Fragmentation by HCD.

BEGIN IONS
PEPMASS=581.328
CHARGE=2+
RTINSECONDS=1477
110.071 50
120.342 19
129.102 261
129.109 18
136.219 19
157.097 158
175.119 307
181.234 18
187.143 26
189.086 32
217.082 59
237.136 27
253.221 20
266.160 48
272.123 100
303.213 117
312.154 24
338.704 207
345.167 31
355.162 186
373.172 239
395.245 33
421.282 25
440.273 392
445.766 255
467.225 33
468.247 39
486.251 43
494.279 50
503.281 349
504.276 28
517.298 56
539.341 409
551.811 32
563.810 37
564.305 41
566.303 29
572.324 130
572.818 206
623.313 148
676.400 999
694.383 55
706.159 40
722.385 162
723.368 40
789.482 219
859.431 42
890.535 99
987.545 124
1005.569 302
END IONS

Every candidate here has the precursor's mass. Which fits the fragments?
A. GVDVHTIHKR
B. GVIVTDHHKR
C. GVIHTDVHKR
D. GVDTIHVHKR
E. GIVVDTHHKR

D, i.e. GVDTIHVHKR. Count of matched b and y ions: 13 for A, 10 for B, 12 for C, 21 for D and 7 for E.

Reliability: 99%
Fragment matches: {"175.119": "y1+", "303.213": "y2+", "440.273": "y3+", "539.341": "y4+", "676.400": "y5+", "338.704": "y5++", "789.482": "y6+", "395.245": "y6++", "890.535": "y7+", "445.766": "y7++", "1005.569": "y8+", "503.281": "y8++", "157.097": "b2+", "272.123": "b3+", "373.172": "b4+", "486.251": "b5+", "623.313": "b6+", "722.385": "b7+", "859.431": "b8+", "987.545": "b9+", "494.279": "b9++", "355.162": "b4-H2O+", "468.247": "b5-H2O+", "129.102": "a2+", "694.383": "a7+", "572.324": "p-H2O++", "572.818": "p-NH3++", "189.086": "int DT-CO", "217.082": "int DT", "237.136": "int HV", "266.160": "int HK", "467.225": "int DTIH", "110.071": "imm H"}